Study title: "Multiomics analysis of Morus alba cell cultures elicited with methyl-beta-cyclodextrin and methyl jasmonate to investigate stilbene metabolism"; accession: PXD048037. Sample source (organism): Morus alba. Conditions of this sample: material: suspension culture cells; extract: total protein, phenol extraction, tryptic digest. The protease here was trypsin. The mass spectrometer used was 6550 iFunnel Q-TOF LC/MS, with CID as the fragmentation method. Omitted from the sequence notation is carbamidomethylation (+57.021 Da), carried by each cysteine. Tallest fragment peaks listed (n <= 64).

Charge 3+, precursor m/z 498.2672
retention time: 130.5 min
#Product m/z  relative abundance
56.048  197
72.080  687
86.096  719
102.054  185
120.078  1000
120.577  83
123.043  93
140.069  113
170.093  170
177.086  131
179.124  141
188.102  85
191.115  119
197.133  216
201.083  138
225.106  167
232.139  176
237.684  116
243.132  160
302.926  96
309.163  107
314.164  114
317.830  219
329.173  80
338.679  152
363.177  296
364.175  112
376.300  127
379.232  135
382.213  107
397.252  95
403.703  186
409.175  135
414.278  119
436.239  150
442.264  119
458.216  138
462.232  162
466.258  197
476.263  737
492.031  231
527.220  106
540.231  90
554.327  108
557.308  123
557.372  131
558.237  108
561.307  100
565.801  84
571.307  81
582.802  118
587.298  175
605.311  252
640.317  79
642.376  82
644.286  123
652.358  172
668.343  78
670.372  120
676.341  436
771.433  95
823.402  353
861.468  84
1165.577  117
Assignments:
72.080 imm. V
86.096 imm. L/I
102.054 imm. E
120.078 imm. F
188.102 a3+
232.139 y2+
243.132 internal LE
338.679 y6++
363.177 y3+
403.703 y7-NH3++
442.264 b5+
476.263 y4+
571.307 b6+
582.802 y10++
587.298 y5-H2O+
605.311 y5+
642.376 a7+
652.358 b7-H2O+
670.372 b7+
676.341 y6+
823.402 y7+
Peptide matches:
- GGTLLEVFAELMGR [0.99]
Modifications: none
Calculated mass: 1491.7755 Da
Error: +2.8 ppm
Cleavages seen: 9 of 13
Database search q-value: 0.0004